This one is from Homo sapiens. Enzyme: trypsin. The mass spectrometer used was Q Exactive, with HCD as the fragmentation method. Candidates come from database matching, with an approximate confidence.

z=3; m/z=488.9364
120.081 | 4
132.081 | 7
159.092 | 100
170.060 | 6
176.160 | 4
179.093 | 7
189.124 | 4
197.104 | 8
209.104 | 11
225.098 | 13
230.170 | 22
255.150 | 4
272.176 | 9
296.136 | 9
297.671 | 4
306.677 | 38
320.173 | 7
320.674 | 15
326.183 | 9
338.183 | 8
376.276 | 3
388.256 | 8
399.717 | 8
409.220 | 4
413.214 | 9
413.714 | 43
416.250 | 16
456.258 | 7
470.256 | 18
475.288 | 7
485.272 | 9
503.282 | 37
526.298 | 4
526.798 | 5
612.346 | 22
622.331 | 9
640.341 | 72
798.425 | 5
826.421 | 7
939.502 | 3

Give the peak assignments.
immonium W at 159.092; y2 at 189.124; SH-CO internal at 197.104; HA internal at 209.104; SH internal at 225.098; tag ion at 230.170; SHA internal at 296.136; LSH-H2O internal at 320.173; b3++ at 320.674; y3 at 326.183; LSH internal at 338.183; a1 at 388.256; LSHA internal at 409.220; y4 at 413.214; b4++ at 413.714; b1 at 416.250; b5++ at 470.256; a2 at 475.288; b2-H2O at 485.272; b2 at 503.282; y5 at 526.298; b6++ at 526.798; a3 at 612.346; b3-H2O at 622.331; b3 at 640.341; a4 at 798.425; b4 at 826.421; b5 at 939.502

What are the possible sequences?
[TMT6plex]-WSHWILSHAV
Probability: 0.99

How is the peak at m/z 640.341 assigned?
m/z 640.341 corresponds to b3, i.e. the first 3 residues (WSH), charge 1+.

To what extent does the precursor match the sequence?
Referenced to the computed m/z of 488.9365, the error is -0.2 ppm.

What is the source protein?
Argininosuccinate lyase (ASL, P04424), residues 169 to 178.

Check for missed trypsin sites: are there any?
Zero missed sites.